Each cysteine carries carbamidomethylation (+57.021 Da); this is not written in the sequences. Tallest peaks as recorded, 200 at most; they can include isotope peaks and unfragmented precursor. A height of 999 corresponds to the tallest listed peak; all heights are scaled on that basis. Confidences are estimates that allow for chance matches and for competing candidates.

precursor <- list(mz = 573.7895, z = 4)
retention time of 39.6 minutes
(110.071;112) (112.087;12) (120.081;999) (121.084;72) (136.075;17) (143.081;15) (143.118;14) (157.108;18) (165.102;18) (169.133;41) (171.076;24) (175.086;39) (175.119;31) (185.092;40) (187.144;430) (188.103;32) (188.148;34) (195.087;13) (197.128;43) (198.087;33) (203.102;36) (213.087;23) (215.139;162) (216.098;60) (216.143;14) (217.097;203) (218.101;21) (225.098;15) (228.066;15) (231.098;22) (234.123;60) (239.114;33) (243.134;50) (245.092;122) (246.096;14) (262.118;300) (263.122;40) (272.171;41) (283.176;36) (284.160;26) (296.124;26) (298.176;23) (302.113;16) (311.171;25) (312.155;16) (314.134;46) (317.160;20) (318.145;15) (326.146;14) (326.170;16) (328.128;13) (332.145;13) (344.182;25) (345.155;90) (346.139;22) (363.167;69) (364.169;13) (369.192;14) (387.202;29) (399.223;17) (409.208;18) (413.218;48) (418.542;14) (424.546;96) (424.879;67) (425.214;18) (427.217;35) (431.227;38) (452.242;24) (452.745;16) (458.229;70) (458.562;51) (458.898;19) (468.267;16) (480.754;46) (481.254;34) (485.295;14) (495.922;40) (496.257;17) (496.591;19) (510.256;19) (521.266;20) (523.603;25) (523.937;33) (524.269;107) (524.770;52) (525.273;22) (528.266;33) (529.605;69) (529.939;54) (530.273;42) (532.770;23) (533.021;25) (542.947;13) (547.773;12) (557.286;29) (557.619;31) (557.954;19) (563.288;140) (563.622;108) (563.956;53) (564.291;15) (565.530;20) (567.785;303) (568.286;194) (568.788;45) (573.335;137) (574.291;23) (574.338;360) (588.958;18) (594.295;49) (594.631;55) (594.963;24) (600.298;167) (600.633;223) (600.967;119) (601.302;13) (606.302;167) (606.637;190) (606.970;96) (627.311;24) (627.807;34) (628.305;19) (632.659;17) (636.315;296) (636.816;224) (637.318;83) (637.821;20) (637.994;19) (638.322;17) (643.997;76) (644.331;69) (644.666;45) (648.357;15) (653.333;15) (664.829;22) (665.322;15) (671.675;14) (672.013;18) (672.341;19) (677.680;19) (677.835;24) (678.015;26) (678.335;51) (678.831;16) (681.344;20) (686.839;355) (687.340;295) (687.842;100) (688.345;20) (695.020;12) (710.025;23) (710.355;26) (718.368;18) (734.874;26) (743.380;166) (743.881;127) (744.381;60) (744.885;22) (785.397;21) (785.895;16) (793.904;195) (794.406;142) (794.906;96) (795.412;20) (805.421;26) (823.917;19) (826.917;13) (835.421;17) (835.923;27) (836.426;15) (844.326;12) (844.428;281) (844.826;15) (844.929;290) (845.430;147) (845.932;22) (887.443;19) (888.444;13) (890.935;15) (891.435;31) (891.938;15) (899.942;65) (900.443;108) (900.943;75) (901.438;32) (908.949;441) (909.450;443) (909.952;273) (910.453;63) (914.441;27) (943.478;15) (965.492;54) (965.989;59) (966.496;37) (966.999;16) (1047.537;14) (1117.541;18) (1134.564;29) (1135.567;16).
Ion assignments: 110.071 = H immonium, 112.087 = R-NH3 immonium, 120.081 = F immonium, 121.084 = F immonium 13C, 136.075 = Y immonium, 157.108 = y1-H2O+, 175.119 = y1+, 185.092 = internal-TT-H2O, 187.144 = internal-TI-CO, 188.103 = internal-NT-CO, 188.148 = internal-TI-CO 13C, 197.128 = internal-TI-H2O, 198.087 = internal-NT-H2O, 203.102 = internal-TT, 213.087 = internal-ET-H2O, 215.139 = internal-TI, 216.098 = internal-NT, 216.143 = internal-TI 13C, 225.098 = internal-HS, 231.098 = internal-ET, 234.123 = a2+, 239.114 = internal-TH, 243.134 = internal-IE, 245.092 = b2-NH3+, 246.096 = b2-NH3+ 13C, 262.118 = b2+, 263.122 = b2+ 13C, 272.171 = y2+, 314.134 = internal-ETT-H2O, 326.146 = internal-THS, 326.170 = internal-TIE-H2O, 332.145 = internal-ETT, 344.182 = internal-TIE, 345.155 = b3-H2O+, 346.139 = b3-NH3+, 363.167 = b3+, 364.169 = b3+ 13C, 424.546 = y12+++, 424.879 = y12+++ 13C, 425.214 = y12+++ 13C2, 452.242 = y8++, 452.745 = y8++ 13C, 458.229 = y13+++, 458.562 = y13+++ 13C, 458.898 = y13+++ 13C2, 468.267 = y4-NH3+, 480.754 = y9++, 481.254 = y9++ 13C, 485.295 = y4+, 495.922 = y14+++, 496.257 = y14+++ 13C, 496.591 = y14+++ 13C2, 524.269 = y10++, 524.770 = y10++ 13C, 525.273 = y10++ 13C2, 529.605 = y15+++, 529.939 = y15+++ 13C, 530.273 = y15+++ 13C2, 563.288 = y16+++, 563.622 = y16+++ 13C, 563.956 = y16+++ 13C2, 564.291 = y16+++ 13C3, 567.785 = y11++, 568.286 = y11++ 13C, 568.788 = y11++ 13C2, 606.302 = y17+++, 606.637 = y17+++ 13C, 606.970 = y17+++ 13C2, 627.311 = y12-H2O++, 627.807 = y12-NH3++, 628.305 = y12-NH3++ 13C, 636.315 = y12++, 636.816 = y12++ 13C, 637.318 = y12++ 13C2, 637.821 = y12++ 13C3, 643.997 = y18+++, 644.331 = y18+++ 13C, 644.666 = y18+++ 13C2, 648.357 = y5+, 677.680 = y19+++, 677.835 = y13-H2O++, 678.015 = y19+++ 13C, 686.839 = y13++, 687.340 = y13++ 13C, 687.842 = y13++ 13C2, 688.345 = y13++ 13C3, 718.368 = y6-NH3+, 734.874 = y14-NH3++, 743.380 = y14++, 743.881 = y14++ 13C, 744.381 = y14++ 13C2, 744.885 = y14++ 13C3, 785.397 = y15-NH3++, 785.895 = y15-NH3++ 13C, 793.904 = y15++, 794.406 = y15++ 13C, 794.906 = y15++ 13C2, 795.412 = y15++ 13C3, 835.421 = y16-H2O++, 835.923 = y16-NH3++, 836.426 = y16-NH3++ 13C, 844.428 = y16++, 844.929 = y16++ 13C, 845.430 = y16++ 13C2, 845.932 = y16++ 13C3, 899.942 = y17-H2O++, 900.443 = y17-NH3++, 900.943 = y17-NH3++ 13C, 901.438 = y17-NH3++ 13C2, 908.949 = y17++, 909.450 = y17++ 13C, 909.952 = y17++ 13C2, 910.453 = y17++ 13C3, 943.478 = y9-NH3+, 965.492 = y18++, 965.989 = y18++ 13C, 966.496 = y18++ 13C2, 966.999 = y18++ 13C3, 1047.537 = y10+, 1117.541 = y11-NH3+, 1134.564 = y11+, 1135.567 = y11+ 13C
Leading candidate: FNTIETTLTHSSGPASYGRPR
Confidence: 99%
Could also be: none close
Mods: none; Precursor mass error: -0.2 ppm; Matched intensity: 79%; Bonds covered: 16 of 20

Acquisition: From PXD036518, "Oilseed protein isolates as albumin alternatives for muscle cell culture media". Digestion was done with trypsin. Which instrument and fragmentation? Orbitrap Exploris 480 and HCD.